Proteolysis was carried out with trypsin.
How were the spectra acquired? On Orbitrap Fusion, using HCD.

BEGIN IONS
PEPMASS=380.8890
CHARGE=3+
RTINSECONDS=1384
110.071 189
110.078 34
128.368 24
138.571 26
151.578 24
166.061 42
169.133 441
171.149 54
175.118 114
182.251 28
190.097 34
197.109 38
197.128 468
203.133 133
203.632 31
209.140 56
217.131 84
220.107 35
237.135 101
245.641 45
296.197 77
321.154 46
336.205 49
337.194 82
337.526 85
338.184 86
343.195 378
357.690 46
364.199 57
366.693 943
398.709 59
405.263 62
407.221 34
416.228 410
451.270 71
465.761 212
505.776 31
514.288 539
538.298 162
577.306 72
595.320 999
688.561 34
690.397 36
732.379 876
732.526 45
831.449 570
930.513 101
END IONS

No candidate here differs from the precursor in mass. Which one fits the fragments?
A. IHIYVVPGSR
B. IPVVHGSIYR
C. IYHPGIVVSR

The answer is B, IPVVHGSIYR.

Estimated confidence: 0.99
Fragment assignments: Imm-H 110.071, int PV-28 169.133, y1 175.118, int PV 197.128, int VH-28 209.140, int VH 237.135, int PVV 296.197, y2-17 321.154, int VVH 336.205, y2 338.184, y9^3+ 343.195, y6-18^2+ 357.690, y6^2+ 366.693, y7-18^2+ 407.221, y7^2+ 416.228, y3 451.270, y8^2+ 465.761, y9-17^2+ 505.776, y9^2+ 514.288, y4 538.298, y5-18 577.306, y5 595.320, b7 690.397, y6 732.379, y7 831.449, y8 930.513